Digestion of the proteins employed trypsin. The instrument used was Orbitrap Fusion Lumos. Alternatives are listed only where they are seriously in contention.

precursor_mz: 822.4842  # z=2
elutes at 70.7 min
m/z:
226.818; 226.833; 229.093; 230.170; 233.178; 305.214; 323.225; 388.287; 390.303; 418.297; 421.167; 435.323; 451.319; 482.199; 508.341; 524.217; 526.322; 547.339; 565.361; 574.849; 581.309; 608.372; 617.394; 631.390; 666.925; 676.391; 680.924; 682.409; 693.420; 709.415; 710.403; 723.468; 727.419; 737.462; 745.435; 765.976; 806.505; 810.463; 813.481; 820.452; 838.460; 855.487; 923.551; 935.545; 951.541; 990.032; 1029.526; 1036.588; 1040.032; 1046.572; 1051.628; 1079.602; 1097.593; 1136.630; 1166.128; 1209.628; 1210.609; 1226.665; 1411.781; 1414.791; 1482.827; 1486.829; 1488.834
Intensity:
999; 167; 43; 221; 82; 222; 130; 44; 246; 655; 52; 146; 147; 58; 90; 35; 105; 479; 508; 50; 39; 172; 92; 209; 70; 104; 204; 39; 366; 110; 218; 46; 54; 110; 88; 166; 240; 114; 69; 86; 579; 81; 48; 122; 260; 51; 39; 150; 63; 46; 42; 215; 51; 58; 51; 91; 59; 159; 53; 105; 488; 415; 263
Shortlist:
1. (+304.21)-LW(+3.99)TEIQGGK(+304.21) (0.90)
Molecular formula: C62[13C]14H124N14[15N]4O21; Monoisotopic mass: 1642.9540 Da; Intensity explained: 46%; Bond coverage: 8 of 8; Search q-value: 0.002; Residues whose order the peaks leave open: none
Peaks accounted for:
  305.214 intact tag
  390.303 a1
  418.297 b1
  451.319 y1
  508.341 y2
  565.361 y3
  608.372 b2
  676.391 y4-NH3
  693.420 y4
  709.415 b3
  806.505 y5
  810.463 a4
  813.481 precursor-H2O²⁺
  820.452 b4-H2O
  838.460 b4
  923.551 a5
  935.545 y6
  951.541 b5
  1036.588 y7
  1079.602 b6
  1136.630 b7
  1209.628 y8-NH3
  1226.665 y8